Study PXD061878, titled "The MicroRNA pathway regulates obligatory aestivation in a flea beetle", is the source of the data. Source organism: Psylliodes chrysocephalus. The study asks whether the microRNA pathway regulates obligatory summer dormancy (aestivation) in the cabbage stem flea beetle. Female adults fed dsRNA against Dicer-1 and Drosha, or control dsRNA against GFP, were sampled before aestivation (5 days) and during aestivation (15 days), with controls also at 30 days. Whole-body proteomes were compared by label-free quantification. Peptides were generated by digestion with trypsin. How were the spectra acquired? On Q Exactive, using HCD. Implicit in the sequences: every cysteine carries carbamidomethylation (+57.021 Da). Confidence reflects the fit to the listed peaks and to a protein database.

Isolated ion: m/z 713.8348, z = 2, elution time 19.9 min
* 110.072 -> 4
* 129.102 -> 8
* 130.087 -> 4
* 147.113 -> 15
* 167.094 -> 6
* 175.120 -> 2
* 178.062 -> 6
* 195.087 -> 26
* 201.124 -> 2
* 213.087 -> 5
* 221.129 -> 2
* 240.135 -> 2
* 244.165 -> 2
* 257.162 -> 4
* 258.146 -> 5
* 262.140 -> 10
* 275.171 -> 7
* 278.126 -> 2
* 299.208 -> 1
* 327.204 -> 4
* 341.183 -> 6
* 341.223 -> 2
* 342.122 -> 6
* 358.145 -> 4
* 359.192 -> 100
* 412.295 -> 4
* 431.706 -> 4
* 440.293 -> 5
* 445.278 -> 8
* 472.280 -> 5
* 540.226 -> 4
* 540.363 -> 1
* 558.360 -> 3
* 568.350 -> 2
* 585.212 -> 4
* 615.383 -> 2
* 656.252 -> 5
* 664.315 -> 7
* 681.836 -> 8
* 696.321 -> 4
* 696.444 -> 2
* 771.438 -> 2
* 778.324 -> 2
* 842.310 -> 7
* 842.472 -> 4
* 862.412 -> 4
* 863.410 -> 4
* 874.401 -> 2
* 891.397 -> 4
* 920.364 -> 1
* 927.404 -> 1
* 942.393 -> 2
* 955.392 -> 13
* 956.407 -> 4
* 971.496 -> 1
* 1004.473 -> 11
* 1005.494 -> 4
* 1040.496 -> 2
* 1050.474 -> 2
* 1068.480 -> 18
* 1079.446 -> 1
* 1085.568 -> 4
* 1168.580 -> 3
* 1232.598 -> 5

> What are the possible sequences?
GHM(ox)NEAGELIPDK [very high]

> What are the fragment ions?
147.11 y1, 262.14 y2, 359.19 y3, 472.28 y4, 771.44 y7, 842.47 y8, 971.50 y9, 1085.57 y10, 1232.60 y11, 195.09 b2, 342.12 b3, 585.21 b5, 656.25 b6, 842.31 b8, 955.39 b9, 1068.48 b10, 129.10 y1-H2O, 130.09 y1-NH3, 341.18 y3-H2O, 1168.58 y11-CH4SO, 278.13 b3-CH4SO, 891.40 b9-CH4SO, 1050.47 b10-H2O, 167.09 a2, 927.40 a9, 681.84 precursor-CH4SO++, 213.09 int. PD, 110.07 imm H

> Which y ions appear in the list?
y1, y2, y3, y4, y7, y8, y9, y10 and y11.